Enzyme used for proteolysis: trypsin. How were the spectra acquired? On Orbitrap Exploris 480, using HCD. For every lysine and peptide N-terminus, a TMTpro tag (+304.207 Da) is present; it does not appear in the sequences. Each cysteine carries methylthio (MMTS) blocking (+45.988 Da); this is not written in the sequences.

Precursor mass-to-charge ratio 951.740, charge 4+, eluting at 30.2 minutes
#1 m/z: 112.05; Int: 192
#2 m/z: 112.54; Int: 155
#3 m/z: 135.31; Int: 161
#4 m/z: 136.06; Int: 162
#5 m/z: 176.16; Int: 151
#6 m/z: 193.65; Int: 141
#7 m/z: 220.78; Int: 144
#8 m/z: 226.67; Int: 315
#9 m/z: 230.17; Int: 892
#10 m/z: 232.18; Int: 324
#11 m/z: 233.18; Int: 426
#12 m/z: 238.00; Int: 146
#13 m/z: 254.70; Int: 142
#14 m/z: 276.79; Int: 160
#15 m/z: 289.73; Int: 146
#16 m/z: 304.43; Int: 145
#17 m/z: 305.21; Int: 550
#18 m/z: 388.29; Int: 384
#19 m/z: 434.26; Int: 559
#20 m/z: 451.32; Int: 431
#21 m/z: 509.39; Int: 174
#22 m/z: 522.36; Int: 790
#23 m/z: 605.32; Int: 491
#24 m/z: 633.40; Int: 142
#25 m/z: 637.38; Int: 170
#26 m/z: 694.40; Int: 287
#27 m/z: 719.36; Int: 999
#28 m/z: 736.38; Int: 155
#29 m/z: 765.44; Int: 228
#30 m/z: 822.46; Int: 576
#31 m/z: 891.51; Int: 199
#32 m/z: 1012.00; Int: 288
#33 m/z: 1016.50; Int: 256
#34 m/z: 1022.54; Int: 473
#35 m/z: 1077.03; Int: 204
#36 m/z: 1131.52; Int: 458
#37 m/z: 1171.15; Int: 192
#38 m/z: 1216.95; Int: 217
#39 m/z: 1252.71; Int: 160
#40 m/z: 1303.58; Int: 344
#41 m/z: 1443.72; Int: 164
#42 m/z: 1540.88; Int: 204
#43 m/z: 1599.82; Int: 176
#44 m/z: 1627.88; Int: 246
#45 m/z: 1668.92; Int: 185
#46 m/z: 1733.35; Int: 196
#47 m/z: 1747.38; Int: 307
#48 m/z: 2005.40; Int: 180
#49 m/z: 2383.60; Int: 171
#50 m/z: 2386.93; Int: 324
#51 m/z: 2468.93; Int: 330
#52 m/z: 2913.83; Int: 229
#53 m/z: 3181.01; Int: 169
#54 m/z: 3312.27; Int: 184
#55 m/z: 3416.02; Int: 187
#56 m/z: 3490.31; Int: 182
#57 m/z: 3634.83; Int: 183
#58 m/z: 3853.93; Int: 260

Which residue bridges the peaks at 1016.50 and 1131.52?
The step is 115.02; asparagine (N) with deamidation has residue mass 115.03 and matches it.

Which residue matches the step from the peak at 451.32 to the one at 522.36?
Delta = 71.04; match: alanine (A) (residue mass 71.04).

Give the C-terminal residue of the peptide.
K (lysine).

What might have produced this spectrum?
{"EGNNPAEN(deam)GDAKTDQAQKAEGAGDAK": 0.98}

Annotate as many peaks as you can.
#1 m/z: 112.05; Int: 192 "unknown"
#2 m/z: 112.54; Int: 155 "unknown"
#3 m/z: 135.31; Int: 161 "unknown"
#4 m/z: 136.06; Int: 162 "unknown"
#5 m/z: 176.16; Int: 151 "unknown"
#6 m/z: 193.65; Int: 141 "unknown"
#7 m/z: 220.78; Int: 144 "unknown"
#8 m/z: 226.67; Int: 315 "unknown"
#9 m/z: 230.17; Int: 892 "unknown"
#10 m/z: 232.18; Int: 324 "unknown"
#11 m/z: 233.18; Int: 426 "unknown"
#12 m/z: 238.00; Int: 146 "unknown"
#13 m/z: 254.70; Int: 142 "unknown"
#14 m/z: 276.79; Int: 160 "unknown"
#15 m/z: 289.73; Int: 146 "unknown"
#16 m/z: 304.43; Int: 145 "unknown"
#17 m/z: 305.21; Int: 550 "intact tag"
#18 m/z: 388.29; Int: 384 "unknown"
#19 m/z: 434.26; Int: 559 "b1"
#20 m/z: 451.32; Int: 431 "y1"
#21 m/z: 509.39; Int: 174 "unknown"
#22 m/z: 522.36; Int: 790 "y2"
#23 m/z: 605.32; Int: 491 "b3"
#24 m/z: 633.40; Int: 142 "unknown"
#25 m/z: 637.38; Int: 170 "y3"
#26 m/z: 694.40; Int: 287 "y4"
#27 m/z: 719.36; Int: 999 "b4"
#28 m/z: 736.38; Int: 155 "unknown"
#29 m/z: 765.44; Int: 228 "y5"
#30 m/z: 822.46; Int: 576 "y6"
#31 m/z: 891.51; Int: 199 "y12++"
#32 m/z: 1012.00; Int: 288 "b14++"
#33 m/z: 1016.50; Int: 256 "b7"
#34 m/z: 1022.54; Int: 473 "y8"
#35 m/z: 1077.03; Int: 204 "unknown"
#36 m/z: 1131.52; Int: 458 "b8"
#37 m/z: 1171.15; Int: 192 "unknown"
#38 m/z: 1216.95; Int: 217 "unknown"
#39 m/z: 1252.71; Int: 160 "unknown"
#40 m/z: 1303.58; Int: 344 "b10"
#41 m/z: 1443.72; Int: 164 "unknown"
#42 m/z: 1540.88; Int: 204 "unknown"
#43 m/z: 1599.82; Int: 176 "unknown"
#44 m/z: 1627.88; Int: 246 "unknown"
#45 m/z: 1668.92; Int: 185 "unknown"
#46 m/z: 1733.35; Int: 196 "unknown"
#47 m/z: 1747.38; Int: 307 "unknown"
#48 m/z: 2005.40; Int: 180 "unknown"
#49 m/z: 2383.60; Int: 171 "unknown"
#50 m/z: 2386.93; Int: 324 "unknown"
#51 m/z: 2468.93; Int: 330 "unknown"
#52 m/z: 2913.83; Int: 229 "unknown"
#53 m/z: 3181.01; Int: 169 "unknown"
#54 m/z: 3312.27; Int: 184 "unknown"
#55 m/z: 3416.02; Int: 187 "unknown"
#56 m/z: 3490.31; Int: 182 "unknown"
#57 m/z: 3634.83; Int: 183 "unknown"
#58 m/z: 3853.93; Int: 260 "unknown"

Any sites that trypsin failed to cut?
2 found, after K12 and K18.

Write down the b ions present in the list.
b1, b3, b4, b7, b8, b10 and b14.

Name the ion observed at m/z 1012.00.
m/z 1012.00 is identified as b14++, representing the first 14 residues (EGNNPAENGDAKTD), charge 2+.

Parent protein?
Non-histone chromosomal protein HMG-17 (HMGN2, P05204), residues 65 to 90.